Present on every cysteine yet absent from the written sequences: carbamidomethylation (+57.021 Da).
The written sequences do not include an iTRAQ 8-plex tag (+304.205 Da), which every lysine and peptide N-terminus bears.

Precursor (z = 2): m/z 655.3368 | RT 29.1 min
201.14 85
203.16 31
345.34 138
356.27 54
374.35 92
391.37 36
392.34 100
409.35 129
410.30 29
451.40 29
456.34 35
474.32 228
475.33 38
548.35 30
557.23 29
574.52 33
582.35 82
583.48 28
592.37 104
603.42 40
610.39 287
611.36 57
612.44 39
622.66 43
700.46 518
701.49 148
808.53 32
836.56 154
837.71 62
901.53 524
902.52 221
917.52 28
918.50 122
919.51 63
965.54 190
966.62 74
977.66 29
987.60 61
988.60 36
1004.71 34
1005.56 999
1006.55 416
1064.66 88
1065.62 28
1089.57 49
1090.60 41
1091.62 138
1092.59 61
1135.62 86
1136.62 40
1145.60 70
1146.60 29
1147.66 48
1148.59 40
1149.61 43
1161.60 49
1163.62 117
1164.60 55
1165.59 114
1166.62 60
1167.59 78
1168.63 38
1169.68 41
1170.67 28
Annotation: y3 (345.34) | b1 (392.34) | y4-H2O (456.34) | y4 (474.32) | y4 M+1 (475.33) | a2 (582.35) | b2-H2O (592.37) | y5 (603.42) | b2 (610.39) | b2 M+1 (611.36) | y6 (700.46) | y6 M+1 (701.49) | a4 (808.53) | b4 (836.56) | b4 M+1 (837.71) | y7-NH3 (901.53) | y7-NH3 M+1 (902.52) | y7 (918.50) | y7 M+1 (919.51) | b5 (965.54) | b5 M+1 (966.62) | b6 (1064.66) | b6 M+1 (1065.62) | b7 (1135.62) | b7 M+1 (1136.62)
Peptide matches:
1. SW[Dioxidation]PEEVAR [0.90]
Monoisotopic mass: 1308.6617 Da
Error: -2.0 ppm
Intensity explained: 51%
Bonds covered: 7 of 7
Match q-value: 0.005
Order not fixed by the main ion series: none

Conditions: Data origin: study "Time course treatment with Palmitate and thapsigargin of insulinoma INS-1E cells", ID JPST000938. The sample originates from Rattus rattus. Conditions of this sample: material: INS-1E insulinoma cells; strain: INS-1E. Digestion of the proteins employed trypsin. The mass spectrometer used was LTQ Orbitrap Velos, with CID as the fragmentation method. Low-resolution MS/MS; allow 0.5 m/z on fragment masses.